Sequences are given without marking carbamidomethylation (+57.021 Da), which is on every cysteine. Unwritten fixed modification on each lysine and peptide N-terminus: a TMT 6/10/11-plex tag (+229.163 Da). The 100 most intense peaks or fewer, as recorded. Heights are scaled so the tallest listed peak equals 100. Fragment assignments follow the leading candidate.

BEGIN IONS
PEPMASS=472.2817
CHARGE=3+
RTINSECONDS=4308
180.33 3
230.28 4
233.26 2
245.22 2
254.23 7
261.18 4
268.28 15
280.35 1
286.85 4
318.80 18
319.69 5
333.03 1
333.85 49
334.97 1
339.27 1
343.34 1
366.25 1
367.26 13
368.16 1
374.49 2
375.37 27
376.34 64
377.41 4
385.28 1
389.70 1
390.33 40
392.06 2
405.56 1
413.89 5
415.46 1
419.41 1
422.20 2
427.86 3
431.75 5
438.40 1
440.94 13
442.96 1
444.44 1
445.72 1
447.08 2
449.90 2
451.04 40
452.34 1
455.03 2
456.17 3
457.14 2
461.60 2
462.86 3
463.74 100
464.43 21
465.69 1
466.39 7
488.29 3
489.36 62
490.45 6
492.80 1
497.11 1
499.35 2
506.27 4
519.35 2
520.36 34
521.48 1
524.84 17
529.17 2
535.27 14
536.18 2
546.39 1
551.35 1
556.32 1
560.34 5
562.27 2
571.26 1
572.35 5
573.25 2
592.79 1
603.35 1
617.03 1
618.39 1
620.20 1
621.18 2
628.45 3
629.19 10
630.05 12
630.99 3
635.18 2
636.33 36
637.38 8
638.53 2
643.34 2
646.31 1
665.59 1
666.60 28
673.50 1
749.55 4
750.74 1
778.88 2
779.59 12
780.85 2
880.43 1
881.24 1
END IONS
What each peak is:
- b3 2+, 268.28
- y3 2+, 318.80
- b4 2+, 333.85
- b1, 367.26
- b1 iso1, 368.16
- y4 2+, 375.37
- y1, 376.34
- y1 iso1, 377.41
- b5 2+, 390.33
- y5 2+, 440.94
- b6 2+, 463.74
- y2, 489.36
- y2 iso1, 490.45
- b7 2+, 520.36
- y7 2+, 524.84
- b3, 535.27
- b3 iso1, 536.18
- y3, 636.33
- y3 iso1, 637.38
- b4, 666.60
- y4, 749.55
- y4 iso1, 750.74
- b5, 779.59
Proposed peptide: HPAMIM(ox)LK
ID confidence: secure
Monoisotopic mass: 1413.8242 Da; Precursor mass error: -0.7 ppm; Backbone bonds with an ion: 6 of 7; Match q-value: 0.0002; Protein's organism: Paratrimastix pyriformis; Neutral mass: 1413.823 Da; Order not shown by the fragments: P2-A3

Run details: This one is from Paratrimastix pyriformis. Recorded for this sample: material: cells; tmt channels: differential centrifugation subcellular fractions (LOPIT). Digestion: trypsin. Recorded with CID fragmentation (instrument: Orbitrap Fusion). Fragment tolerance: 0.5 m/z.